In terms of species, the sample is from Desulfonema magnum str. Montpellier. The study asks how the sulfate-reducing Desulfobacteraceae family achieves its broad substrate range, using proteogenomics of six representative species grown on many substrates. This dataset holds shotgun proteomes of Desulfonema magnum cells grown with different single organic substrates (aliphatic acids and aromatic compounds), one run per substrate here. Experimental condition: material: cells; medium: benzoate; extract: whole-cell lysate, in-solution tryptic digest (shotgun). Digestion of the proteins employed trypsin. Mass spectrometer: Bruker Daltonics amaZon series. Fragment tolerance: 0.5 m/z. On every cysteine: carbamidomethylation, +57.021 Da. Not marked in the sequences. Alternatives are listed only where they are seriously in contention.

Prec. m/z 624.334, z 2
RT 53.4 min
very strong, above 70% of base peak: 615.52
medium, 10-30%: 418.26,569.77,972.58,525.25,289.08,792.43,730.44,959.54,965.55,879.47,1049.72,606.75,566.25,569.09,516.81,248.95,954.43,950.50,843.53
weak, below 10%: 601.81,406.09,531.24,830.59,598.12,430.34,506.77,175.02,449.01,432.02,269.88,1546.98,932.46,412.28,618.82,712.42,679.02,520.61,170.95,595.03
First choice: VVVASCTLENR (99%)
PTMs: only the fixed ones
Molecular formula: C51H90N16O18S
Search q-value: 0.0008
Source protein: 4Fe-4S dicluster domain-containing protein (dnm_036620, A0A975GP77)
Protein's organism: Desulfonema magnum
Measured neutral mass: 1246.653 Da
Residues whose order the peaks leave open: C6-T7
Peak identities: y1 = 175.02 | y2 = 289.08 | y3 = 418.26 | y9++ = 525.25 | y4 = 531.24 | precursor-H2O++ = 615.52 | y6 = 792.43 | b8 = 830.59 | y7 = 879.47 | y8-H2O = 932.46 | y8 = 950.50 | b9 = 959.54 | y9 = 1049.72